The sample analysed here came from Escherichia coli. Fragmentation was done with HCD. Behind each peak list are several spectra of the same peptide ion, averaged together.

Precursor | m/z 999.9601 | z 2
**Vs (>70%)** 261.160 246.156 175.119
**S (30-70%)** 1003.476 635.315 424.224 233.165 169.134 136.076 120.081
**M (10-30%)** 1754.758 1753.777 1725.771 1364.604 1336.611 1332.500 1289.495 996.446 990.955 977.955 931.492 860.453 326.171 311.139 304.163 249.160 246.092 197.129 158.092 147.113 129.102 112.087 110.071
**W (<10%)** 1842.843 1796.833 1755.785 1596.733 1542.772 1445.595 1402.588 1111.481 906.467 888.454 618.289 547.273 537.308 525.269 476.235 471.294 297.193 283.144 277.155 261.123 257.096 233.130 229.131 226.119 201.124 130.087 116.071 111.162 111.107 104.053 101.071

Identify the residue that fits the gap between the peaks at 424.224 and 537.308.
The step is 113.084; leucine or isoleucine (L/I) has residue mass 113.084 and matches it.

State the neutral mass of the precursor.
1997.906 Da = 2 × (m/z − 1.00728).

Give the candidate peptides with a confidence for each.
LFYLISEDMTEPYEAR, carrying a sodium ion in place of a proton (+21.982 Da) at an undetermined site
Confidence in the match: high, 99%
Also possible: n/a

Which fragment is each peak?
imm(M) (104.053) | imm(R-NH3) (112.087) | imm(F) (120.081) | imm(Y) (136.076) | y1-NH3 (158.092) | y1 (175.119) | int(IS) (201.124) | y2-NH3 (229.131) | int(PY-CO) (233.130) | a2 (233.165) | y2 (246.156) | int(YL-CO) (249.160) | int(PY) (261.123) | b2 (261.160) | int(YL) (277.155) | int(FY-CO) (283.144) | int(FY) (311.139) | b3 (424.224) | b4 (537.308) | y5-NH3 (618.289) | y5 (635.315) | a7 (860.453) | b7 (888.454) | parent-H2O 2+ (990.955) | y8 (996.446) | b8 (1003.476) | y9 (1111.481) | y11-NH3 (1332.500) | a11 (1336.611) | b11 (1364.604) | y12-NH3 (1445.595) | a14 (1725.771) | b14 (1753.777) | b14 isotope (1754.758) | b14 2nd isotope (1755.785)

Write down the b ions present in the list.
b2, b3, b4, b7, b8, b11 and b14.